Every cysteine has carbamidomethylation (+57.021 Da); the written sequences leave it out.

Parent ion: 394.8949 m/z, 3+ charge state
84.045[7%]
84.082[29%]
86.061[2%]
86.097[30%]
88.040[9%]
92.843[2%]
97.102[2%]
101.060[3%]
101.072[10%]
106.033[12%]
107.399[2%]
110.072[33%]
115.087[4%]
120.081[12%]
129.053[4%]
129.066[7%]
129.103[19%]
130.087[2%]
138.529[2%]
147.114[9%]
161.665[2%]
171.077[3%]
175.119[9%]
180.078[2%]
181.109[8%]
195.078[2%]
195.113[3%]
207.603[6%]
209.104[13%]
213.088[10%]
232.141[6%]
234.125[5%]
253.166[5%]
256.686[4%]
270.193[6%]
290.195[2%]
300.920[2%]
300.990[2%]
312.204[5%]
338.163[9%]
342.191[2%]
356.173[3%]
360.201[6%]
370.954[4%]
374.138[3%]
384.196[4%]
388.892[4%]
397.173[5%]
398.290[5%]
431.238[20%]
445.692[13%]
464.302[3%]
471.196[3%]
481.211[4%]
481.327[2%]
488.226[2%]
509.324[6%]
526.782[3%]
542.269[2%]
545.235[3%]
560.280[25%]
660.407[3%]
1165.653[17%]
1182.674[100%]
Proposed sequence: LRKPQEAQGR
Match probability: 0.99
Other contenders: none found
PTMs: none | Molecular formula: C49H87N19O15 | Precursor mass error: -0.0 ppm | Backbone bonds with an ion: 7 of 9 | Observed mass: 1181.663 Da | Residues whose order the peaks leave open: L1-R2, P4-Q5
Interpreted peaks:
immonium E-H2O	84.045
immonium K-NH3	84.082
immonium L/I	86.097
immonium Q	101.072
y1	175.119
y2	232.141
b2-NH3	253.166
b2	270.193
b5++	312.204
y3-H2O	342.191
y3	360.201
y7-H2O++	384.196
p-H2O+++	388.892
b3	398.290
y4	431.238
y9-NH3++	526.782
y5-H2O	542.269
y5	560.280
p	1182.674

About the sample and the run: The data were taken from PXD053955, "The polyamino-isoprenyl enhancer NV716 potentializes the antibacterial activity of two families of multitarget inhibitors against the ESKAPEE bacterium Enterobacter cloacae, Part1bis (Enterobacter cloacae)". Biological source: Enterobacter cloacae. Sample details: strain: ATCC 23355; material: cell lysate; extract: streptavidin enrichment of click-labelled proteins. The sample was digested using trypsin. Tandem mass spectra were obtained on Q Exactive Plus. Fragments with a clear isotope pattern were recalculated as singly charged ions.